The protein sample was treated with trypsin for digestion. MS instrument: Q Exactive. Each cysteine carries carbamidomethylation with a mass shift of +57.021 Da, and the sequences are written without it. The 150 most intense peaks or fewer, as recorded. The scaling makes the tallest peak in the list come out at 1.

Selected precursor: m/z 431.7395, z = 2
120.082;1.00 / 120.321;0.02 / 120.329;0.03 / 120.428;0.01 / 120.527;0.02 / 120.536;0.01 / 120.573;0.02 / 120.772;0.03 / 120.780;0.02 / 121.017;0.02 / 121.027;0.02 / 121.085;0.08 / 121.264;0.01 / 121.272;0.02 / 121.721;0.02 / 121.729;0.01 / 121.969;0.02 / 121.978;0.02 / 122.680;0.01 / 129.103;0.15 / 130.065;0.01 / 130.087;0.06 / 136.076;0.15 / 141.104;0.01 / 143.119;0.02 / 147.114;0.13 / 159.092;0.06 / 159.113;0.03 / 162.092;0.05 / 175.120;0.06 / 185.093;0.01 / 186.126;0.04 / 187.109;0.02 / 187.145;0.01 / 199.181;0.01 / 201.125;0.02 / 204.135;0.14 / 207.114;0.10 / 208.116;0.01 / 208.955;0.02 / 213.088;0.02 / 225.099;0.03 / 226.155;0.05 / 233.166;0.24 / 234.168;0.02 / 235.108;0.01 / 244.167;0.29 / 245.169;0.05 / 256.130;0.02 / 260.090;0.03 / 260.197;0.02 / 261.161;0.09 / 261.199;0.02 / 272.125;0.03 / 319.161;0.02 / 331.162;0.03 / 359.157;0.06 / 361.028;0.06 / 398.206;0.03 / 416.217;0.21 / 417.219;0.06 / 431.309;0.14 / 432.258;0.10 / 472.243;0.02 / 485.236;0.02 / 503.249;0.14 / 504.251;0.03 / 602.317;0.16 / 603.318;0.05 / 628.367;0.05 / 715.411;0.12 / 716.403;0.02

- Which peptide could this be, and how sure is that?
  FLVSPDGK
Conf.: firm

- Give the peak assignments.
  147.114 [y(1)], 204.135 [y(2)], 319.161 [y(3)], 416.217 [y(4)], 503.249 [y(5)], 602.317 [y(6)], 715.411 [y(7)], 261.161 [b(2)], 129.103 [y(1)-H2O], 130.087 [y(1)-NH3], 186.126 [y(2)-H2O], 187.109 [y(2)-NH3], 398.206 [y(4)-H2O], 485.236 [y(5)-H2O], 233.166 [a(2)], 185.093 [internal-SP], 213.088 [internal-PD], 120.082 [immonium F], 234.168 [a(2) 13C], 417.219 [y(4) 13C], 504.251 [y(5) 13C], 603.318 [y(6) 13C]

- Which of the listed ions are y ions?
  y1, y2, y3, y4, y5, y6 and y7.

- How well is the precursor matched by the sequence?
  Compared with the calculated m/z (431.7371), the error amounts to +5.6 ppm.